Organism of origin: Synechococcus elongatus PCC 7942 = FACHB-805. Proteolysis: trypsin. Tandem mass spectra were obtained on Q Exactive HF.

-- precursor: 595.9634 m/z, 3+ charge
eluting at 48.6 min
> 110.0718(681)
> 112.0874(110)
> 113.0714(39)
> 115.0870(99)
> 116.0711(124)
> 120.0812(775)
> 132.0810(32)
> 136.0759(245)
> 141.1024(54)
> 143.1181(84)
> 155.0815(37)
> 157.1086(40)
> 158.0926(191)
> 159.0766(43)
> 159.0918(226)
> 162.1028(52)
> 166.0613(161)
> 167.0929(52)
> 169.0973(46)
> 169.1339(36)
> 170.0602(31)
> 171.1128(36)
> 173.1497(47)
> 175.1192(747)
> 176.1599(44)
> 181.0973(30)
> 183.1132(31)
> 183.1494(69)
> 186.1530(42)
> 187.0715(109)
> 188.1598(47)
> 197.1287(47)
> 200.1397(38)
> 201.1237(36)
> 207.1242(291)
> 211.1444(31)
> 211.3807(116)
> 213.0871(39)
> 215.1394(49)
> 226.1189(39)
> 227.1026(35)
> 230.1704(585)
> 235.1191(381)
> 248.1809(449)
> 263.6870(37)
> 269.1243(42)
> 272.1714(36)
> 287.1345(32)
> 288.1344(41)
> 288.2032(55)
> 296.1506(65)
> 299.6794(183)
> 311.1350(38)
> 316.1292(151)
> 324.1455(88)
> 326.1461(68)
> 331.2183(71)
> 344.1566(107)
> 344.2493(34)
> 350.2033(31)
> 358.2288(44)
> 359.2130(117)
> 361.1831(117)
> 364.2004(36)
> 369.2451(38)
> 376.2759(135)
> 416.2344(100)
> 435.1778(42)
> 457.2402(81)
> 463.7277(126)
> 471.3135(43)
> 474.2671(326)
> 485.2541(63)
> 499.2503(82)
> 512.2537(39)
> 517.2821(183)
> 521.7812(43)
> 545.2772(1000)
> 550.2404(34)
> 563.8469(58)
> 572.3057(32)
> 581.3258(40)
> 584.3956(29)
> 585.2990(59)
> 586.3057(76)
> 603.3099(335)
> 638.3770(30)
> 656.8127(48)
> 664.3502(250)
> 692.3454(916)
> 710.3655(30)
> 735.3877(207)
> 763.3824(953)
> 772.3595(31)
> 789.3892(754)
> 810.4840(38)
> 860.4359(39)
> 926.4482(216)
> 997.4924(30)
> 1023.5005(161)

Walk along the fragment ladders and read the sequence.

The precursor ion at m/z 595.9634 carries charge 3+, so its neutral mass is 1784.868 Da.

In the y series, reading runs from the C-terminus and begins at water plus a proton (19.018):
y1 175.1192: +156.1014 = R
y? 361.1831: +186.0639 = a gap, perhaps W, or A + D, or E + G
y? 474.2671: +113.0840 = L/I
y? 603.3099: +129.0428 = E
y? 789.3892: +186.0793 = W
y? 926.4482: +137.0590 = H
y? 1023.5005: +97.0523 = P
Delta (MH+ - last y): 762.38 = a gap, not read here

Start at 1.007 (a proton) and follow the b series from the N-terminus:
b1 359.2130: +358.2057 = E with the terminal +229.16
b2 416.2344: +57.0214 = G
b3 545.2772: +129.0428 = E
b4 692.3454: +147.0682 = F
b5 763.3824: +71.0370 = A
b6 860.4359: +97.0535 = P
b7 997.4924: +137.0565 = H

The steps fix [+229.1629]-EGEFAPHWEL[186.0639 Da]R, where a mass stands for residues that they leave open. L = Leu or Ile.

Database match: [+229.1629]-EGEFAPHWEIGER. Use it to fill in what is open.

- GE: calculated 186.064, observed 186.0639
Peptide mass: 1784.868 Da (calculated).

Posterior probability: 0.99
Peak labels:
- 110.0718: imm. H
- 112.0874: imm. R-NH3
- 120.0812: imm. F
- 141.1024: int(AP-CO)
- 143.1181: int(IG-CO)
- 157.1086: y1-H2O
- 158.0926: y1-NH3
- 159.0766: int(GE-CO)
- 159.0918: imm. W
- 169.0973: int(AP)
- 171.1128: int(IG)
- 175.1192: y1
- 181.0973: y3²⁺
- 187.0715: int(GE)
- 207.1242: int(PH-CO)
- 230.1704: tag ion
- 235.1191: int(PH)
- 287.1345: y2-NH3
- 288.1344: int(WE-CO)
- 296.1506: int(HW-CO)
- 316.1292: int(WE)
- 324.1455: int(HW)
- 331.2183: a1
- 344.1566: y3-NH3
- 359.2130: b1
- 361.1831: y3
- 416.2344: b2
- 457.2402: y4-NH3
- 463.7277: y7²⁺
- 474.2671: y4
- 499.2503: b7²⁺
- 512.2537: y8²⁺
- 517.2821: a3
- 545.2772: b3
- 550.2404: int(PHWE)
- 585.2990: y5-H2O
- 603.3099: y5
- 656.8127: b9²⁺
- 664.3502: a4
- 692.3454: b4
- 735.3877: a5
- 763.3824: b5
- 772.3595: y6-NH3
- 789.3892: y6
- 860.4359: b6
- 926.4482: y7
- 997.4924: b7
- 1023.5005: y8